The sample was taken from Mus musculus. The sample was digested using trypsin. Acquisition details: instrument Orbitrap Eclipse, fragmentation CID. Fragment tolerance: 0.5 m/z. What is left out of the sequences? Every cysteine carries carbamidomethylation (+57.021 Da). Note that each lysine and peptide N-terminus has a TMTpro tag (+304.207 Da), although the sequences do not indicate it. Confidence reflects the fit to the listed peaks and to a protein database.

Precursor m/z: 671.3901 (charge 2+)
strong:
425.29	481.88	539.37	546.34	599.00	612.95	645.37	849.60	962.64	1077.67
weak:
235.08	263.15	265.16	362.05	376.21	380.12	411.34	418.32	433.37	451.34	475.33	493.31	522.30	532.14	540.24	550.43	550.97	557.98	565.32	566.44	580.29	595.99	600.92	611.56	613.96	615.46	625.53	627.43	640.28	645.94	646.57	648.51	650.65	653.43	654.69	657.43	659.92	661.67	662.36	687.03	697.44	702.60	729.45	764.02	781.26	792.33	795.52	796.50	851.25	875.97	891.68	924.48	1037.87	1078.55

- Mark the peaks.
  b7 (1077.67); b6 (962.64); b5 (849.60); b3 (645.37); b2 (546.34); y7 (796.50); b4 (702.60); y3 (380.12); y2 (265.16); y4 (493.31); y8 (924.48); y6 (697.44); b1 (418.32); y5 (640.28); y4-H2O (475.33); b7 M+1 (1078.55); b3-H2O (627.43)

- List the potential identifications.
  LQVGFIDFV [0.99]

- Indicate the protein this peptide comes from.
  Rod cGMP-specific 3',5'-cyclic phosphodiesterase subunit alpha (Pde6a, P27664), residues 772 to 780 (other genes whose proteins hold it: 2).

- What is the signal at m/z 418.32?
  For m/z 418.32, the assignment is b1: the first residue (L), charge 1+.

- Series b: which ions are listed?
  b1, b2, b3, b4, b5, b6 and b7.

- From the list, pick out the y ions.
  y2, y3, y4, y5, y6, y7 and y8.